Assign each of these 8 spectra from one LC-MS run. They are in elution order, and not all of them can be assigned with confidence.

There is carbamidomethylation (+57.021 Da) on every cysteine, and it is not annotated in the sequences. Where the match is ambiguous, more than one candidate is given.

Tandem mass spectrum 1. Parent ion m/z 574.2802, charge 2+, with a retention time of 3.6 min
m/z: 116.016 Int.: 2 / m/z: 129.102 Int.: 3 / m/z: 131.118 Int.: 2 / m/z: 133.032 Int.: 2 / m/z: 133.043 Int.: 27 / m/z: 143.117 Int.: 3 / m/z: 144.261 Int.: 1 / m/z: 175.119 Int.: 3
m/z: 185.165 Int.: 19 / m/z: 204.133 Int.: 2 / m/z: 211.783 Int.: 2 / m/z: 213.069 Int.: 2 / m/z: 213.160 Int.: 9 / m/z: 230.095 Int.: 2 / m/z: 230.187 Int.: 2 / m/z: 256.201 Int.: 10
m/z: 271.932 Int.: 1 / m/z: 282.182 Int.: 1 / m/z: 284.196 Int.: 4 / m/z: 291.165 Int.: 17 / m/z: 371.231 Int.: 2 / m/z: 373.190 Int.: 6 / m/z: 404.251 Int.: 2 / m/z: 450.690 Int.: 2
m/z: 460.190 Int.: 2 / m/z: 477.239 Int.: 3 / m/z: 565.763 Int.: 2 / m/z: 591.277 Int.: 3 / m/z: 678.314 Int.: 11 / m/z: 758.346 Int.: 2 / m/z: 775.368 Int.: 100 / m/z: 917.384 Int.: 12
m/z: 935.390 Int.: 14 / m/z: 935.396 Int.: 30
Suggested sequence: VLCPSNSSQR (near certain)
Assigned peaks: C(cam) immonium = 133.043, y1 = 175.119, a2 = 185.165, b2 = 213.160, b3 = 373.190, y4 = 477.239, parent-17(2+) = 565.763, y5 = 591.277, y6 = 678.314, b7 = 758.346, y7 = 775.368, y8-18 = 917.384, y8 = 935.396

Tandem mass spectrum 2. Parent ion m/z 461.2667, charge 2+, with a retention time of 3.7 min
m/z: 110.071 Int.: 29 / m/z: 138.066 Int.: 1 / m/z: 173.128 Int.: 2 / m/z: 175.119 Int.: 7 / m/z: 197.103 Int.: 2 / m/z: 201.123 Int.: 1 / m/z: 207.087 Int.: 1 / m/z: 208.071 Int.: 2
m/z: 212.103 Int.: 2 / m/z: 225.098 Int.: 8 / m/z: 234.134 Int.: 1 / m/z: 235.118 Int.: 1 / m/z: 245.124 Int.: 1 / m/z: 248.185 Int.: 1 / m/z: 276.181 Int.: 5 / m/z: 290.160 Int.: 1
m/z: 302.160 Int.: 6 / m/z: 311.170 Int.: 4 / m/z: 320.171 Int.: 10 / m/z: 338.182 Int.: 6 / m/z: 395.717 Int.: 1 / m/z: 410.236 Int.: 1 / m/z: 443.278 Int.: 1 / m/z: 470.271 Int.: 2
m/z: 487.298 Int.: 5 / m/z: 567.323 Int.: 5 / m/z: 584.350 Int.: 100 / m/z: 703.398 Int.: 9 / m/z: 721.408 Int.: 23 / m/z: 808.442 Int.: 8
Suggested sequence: LSHPNVVR (near certain)
Assigned peaks: H immonium = 110.071, a2 = 173.128, y1 = 175.119, internal SH-28 = 197.103, b2 = 201.123, internal SH-18 = 207.087, internal PN = 212.103, internal SH = 225.098, internal HP = 235.118, internal PNV = 311.170, b3-18 = 320.171, b3 = 338.182, y7-18(2+) = 395.717, internal PNVV = 410.236, y4-17 = 470.271, y4 = 487.298, y5-17 = 567.323, y5 = 584.350, y6 = 721.408, y7 = 808.442

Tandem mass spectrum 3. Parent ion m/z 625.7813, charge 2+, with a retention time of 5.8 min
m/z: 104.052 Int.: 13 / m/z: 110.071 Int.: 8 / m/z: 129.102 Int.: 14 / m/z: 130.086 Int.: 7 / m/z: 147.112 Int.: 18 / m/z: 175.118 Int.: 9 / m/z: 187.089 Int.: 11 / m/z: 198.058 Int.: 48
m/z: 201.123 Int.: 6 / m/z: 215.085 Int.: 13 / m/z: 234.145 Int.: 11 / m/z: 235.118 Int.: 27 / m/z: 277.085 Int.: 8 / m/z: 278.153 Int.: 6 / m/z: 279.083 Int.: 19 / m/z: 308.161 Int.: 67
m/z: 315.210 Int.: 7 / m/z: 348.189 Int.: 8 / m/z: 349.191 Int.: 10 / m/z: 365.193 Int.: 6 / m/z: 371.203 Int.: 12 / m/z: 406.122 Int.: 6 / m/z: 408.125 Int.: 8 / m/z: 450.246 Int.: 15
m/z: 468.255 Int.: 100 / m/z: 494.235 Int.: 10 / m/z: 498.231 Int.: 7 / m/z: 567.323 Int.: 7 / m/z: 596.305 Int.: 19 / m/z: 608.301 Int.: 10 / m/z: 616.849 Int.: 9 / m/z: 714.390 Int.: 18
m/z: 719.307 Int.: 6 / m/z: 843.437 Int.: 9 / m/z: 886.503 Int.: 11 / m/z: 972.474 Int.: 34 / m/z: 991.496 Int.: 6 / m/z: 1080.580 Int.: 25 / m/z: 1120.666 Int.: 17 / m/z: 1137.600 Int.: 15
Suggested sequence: M[Oxidation]MEEFVPHSK (toss-up); or MM[Oxidation]EEFVPHSK (toss-up)
The peaks do not settle the modification site.
Assigned peaks, taking the likeliest candidate: M immonium = 104.052, H immonium = 110.071, y1-18 = 129.102, y1-17 = 130.086, y1 = 147.112, b2-64 = 215.085, y2 = 234.145, internal PH = 235.118, b2 = 279.083, y6-17(2+) = 349.191, y3 = 371.203, b3 = 408.125, y4-18 = 450.246, y4 = 468.255, y5 = 567.323, y6 = 714.390, b6-64 = 719.307, y7 = 843.437, y8 = 972.474

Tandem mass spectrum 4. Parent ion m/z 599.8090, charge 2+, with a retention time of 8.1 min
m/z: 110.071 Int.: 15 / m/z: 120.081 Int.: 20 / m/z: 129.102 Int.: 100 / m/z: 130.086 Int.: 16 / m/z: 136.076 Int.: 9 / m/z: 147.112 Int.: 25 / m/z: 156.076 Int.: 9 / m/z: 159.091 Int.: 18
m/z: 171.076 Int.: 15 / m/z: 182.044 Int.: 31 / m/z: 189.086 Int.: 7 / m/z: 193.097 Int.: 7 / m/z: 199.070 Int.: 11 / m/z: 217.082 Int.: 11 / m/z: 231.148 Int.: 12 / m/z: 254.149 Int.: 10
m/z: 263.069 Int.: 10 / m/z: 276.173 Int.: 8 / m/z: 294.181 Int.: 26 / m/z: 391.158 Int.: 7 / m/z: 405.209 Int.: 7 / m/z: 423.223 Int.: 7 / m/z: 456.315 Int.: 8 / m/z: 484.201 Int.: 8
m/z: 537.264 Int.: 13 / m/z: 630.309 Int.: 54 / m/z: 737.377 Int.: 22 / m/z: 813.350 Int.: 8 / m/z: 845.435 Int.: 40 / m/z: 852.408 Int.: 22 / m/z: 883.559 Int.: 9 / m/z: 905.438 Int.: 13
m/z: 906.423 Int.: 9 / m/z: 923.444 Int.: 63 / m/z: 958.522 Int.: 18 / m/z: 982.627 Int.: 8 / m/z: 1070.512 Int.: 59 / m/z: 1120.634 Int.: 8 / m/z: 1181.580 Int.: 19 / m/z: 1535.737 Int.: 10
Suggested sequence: KFADSLNEFK (near certain)
Assigned peaks: F immonium = 120.081, y1-18 = 129.102, y1-17 = 130.086, y1 = 147.112, b2 = 276.173, y2 = 294.181, internal NEF = 391.158, y3-18 = 405.209, y3 = 423.223, y4 = 537.264, y6 = 737.377, y7 = 852.408, b8 = 905.438, y8-17 = 906.423, y8 = 923.444, y9 = 1070.512
Apparently also in the isolation window: DM[Oxidation]GYGNWISKPQEEK [z=3] - b2 = 263.069, y5 = 630.309, y7 = 845.435, y8 = 958.522, y13 = 1535.737

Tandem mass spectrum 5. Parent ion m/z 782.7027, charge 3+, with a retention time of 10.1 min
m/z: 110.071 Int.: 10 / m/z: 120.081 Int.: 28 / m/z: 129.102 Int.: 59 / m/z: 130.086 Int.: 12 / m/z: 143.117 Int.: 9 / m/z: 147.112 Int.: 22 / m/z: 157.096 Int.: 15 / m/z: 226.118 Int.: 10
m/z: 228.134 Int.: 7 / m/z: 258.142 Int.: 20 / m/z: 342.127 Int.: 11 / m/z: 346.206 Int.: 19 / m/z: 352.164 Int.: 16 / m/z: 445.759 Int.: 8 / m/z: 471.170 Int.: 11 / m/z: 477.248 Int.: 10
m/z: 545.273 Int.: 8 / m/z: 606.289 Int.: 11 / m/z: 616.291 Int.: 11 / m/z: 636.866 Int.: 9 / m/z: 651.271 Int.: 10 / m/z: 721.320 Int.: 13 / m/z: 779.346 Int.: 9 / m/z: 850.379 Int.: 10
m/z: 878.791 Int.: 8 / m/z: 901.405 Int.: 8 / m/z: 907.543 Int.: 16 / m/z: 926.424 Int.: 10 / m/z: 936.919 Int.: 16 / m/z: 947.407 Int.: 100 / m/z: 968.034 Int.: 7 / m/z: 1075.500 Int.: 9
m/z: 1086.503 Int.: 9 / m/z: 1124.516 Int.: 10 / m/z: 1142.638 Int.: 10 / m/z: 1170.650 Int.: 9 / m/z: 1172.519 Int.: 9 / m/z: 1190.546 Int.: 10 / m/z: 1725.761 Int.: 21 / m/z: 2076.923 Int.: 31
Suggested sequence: VGLGFFYKDEDKPEDEMAQK (near certain)
Assigned peaks: F immonium = 120.081, a2 = 129.102, y1-17 = 130.086, y1 = 147.112, b2 = 157.096, internal GLG = 228.134, y2-17 = 258.142, internal PED = 342.127, y3 = 346.206, y6-18(2+) = 352.164, internal PEDE = 471.170, y4 = 477.248, y5 = 606.289, y6 = 721.320, b16-18(2+) = 926.424, y15(2+) = 936.919, y8 = 947.407, y9 = 1075.500, y18-18(2+) = 1086.503, y10-18 = 1172.519, y10 = 1190.546, y14 = 1725.761, y17 = 2076.923

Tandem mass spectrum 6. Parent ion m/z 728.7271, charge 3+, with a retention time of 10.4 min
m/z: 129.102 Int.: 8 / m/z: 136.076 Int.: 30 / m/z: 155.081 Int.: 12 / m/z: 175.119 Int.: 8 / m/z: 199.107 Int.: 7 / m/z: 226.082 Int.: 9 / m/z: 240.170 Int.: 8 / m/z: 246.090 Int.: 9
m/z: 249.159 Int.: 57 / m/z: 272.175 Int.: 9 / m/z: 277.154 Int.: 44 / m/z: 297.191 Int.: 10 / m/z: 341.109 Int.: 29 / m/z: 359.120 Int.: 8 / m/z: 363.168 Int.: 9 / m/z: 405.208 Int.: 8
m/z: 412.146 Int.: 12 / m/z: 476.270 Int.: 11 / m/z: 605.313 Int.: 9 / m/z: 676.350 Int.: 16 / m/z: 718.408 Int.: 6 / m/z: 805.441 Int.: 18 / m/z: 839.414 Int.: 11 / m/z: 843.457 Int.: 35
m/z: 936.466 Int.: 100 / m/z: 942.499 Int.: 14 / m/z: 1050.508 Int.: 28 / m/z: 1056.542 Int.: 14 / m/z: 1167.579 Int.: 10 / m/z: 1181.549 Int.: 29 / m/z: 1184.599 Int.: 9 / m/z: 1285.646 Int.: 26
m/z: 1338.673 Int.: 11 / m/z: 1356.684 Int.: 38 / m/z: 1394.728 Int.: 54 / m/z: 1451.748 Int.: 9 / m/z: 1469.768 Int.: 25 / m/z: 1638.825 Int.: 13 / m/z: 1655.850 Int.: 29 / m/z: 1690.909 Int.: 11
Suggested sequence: EPPGLPAKPPASAQPTDELLR (toss-up)
Assigned peaks: y1 = 175.119, a2 = 199.107, b4-18 = 363.168, y7 = 843.457, y13 = 1394.728, y16 = 1690.909

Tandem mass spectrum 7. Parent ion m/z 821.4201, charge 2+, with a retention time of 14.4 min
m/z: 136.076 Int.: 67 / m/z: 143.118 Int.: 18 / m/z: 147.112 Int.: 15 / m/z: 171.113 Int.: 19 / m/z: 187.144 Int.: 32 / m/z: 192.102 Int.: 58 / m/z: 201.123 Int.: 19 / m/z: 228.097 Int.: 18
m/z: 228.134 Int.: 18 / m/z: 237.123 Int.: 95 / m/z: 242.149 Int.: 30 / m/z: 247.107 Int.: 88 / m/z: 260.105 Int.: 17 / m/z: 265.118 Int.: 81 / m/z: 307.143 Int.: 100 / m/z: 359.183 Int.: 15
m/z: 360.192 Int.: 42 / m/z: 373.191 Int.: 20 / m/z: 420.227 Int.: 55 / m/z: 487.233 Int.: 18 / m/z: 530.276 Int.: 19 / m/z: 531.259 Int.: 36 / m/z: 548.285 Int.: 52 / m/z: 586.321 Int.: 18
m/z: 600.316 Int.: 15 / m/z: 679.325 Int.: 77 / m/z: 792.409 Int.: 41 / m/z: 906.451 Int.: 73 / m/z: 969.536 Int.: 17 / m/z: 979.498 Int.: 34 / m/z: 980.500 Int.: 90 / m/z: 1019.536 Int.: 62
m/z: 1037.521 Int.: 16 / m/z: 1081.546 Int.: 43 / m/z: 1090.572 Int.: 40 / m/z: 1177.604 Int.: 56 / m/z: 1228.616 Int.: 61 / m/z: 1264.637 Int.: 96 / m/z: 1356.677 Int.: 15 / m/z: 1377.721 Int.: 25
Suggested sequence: YTISSALNLMQICK (near certain)
Assigned peaks: Y immonium = 136.076, y1 = 147.112, internal IS = 201.123, internal LN = 228.134, a2 = 237.123, internal QI = 242.149, b2-18 = 247.107, internal MQ = 260.105, b2 = 265.118, y2 = 307.143, b3-18 = 360.192, internal LMQ = 373.191, y3 = 420.227, internal NLMQ = 487.233, y4-18 = 530.276, y4-17 = 531.259, y4 = 548.285, y5 = 679.325, y6 = 792.409, y7 = 906.451, y8 = 1019.536, y9 = 1090.572, y10 = 1177.604, y11 = 1264.637, y12 = 1377.721

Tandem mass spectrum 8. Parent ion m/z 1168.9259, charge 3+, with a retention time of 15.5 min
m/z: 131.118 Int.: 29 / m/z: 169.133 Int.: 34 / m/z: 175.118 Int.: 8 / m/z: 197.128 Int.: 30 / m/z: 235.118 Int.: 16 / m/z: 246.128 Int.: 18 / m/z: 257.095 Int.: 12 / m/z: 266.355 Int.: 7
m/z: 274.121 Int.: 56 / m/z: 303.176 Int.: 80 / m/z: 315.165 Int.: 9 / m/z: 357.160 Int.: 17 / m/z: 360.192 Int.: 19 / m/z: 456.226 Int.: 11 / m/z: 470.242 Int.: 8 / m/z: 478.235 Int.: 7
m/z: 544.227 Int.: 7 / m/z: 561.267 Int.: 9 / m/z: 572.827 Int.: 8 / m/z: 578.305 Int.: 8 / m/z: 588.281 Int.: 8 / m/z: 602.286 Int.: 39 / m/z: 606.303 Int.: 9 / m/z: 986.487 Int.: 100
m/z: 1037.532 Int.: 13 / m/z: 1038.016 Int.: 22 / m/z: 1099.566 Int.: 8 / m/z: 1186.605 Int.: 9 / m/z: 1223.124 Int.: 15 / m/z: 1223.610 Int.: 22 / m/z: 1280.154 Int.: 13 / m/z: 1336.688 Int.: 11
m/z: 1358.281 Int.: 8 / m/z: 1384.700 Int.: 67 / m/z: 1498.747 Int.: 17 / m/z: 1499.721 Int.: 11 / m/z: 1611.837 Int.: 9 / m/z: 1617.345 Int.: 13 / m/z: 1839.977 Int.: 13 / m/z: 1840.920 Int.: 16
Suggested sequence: LCPVYSNLLGGGSLPHPMLNPTSLPSSLPSDGAR (very likely)
Assigned peaks: internal PV-28 = 169.133, y1 = 175.118, internal PV = 197.128, internal PH = 235.118, a2 = 246.128, b2 = 274.121, y3 = 303.176, internal SNL = 315.165, internal CPV = 357.160, internal PVY = 360.192, internal PMLN = 456.226, b4 = 470.242, internal PVYSN = 561.267, y6 = 602.286, y10 = 986.487, y20(2+) = 1037.532, y11 = 1099.566, y12 = 1186.605, y25(2+) = 1223.124, y14 = 1384.700, y15 = 1498.747, y16 = 1611.837

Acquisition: Cleaved with trypsin. For these measurements the instrument was Orbitrap Fusion Lumos.